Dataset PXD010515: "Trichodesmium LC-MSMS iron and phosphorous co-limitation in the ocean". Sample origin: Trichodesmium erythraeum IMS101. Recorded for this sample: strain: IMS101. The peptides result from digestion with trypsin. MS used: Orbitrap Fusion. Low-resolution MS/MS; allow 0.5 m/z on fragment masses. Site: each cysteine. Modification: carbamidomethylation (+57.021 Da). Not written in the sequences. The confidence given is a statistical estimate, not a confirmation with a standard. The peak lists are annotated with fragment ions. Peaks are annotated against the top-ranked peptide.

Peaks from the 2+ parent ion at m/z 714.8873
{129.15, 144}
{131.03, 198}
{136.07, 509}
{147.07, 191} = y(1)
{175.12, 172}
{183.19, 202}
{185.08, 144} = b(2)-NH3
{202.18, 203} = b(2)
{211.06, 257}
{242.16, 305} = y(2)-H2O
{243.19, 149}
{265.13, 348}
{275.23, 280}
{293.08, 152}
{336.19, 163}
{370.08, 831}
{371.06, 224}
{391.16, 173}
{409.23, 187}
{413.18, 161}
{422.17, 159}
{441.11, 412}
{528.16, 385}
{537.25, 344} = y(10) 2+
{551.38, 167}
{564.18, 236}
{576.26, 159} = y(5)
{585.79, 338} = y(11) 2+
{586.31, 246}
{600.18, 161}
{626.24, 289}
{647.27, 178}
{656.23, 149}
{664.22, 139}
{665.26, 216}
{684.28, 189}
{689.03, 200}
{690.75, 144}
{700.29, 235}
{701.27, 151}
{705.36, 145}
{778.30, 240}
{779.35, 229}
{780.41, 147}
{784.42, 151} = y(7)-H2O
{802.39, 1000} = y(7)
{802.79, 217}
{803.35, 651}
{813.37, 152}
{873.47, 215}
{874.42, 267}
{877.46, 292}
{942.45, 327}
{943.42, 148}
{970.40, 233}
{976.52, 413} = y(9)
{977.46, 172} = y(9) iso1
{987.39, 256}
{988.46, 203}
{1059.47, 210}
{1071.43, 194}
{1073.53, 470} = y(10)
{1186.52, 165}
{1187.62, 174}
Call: NSGPPSSLLTNTIK (confidence 0.99)
Chemical formula: C61H105N17O22
Precursor mass error: -1.4 ppm
Share of listed intensity explained: 24%
Source protein: Extracellular solute-binding protein, family 5 (Tery_3355, Q10Z67)
Protein's organism: Trichodesmium erythraeum
Measured neutral mass: 1427.760 Da
Order not shown by the fragments: N1-S2, T10-I13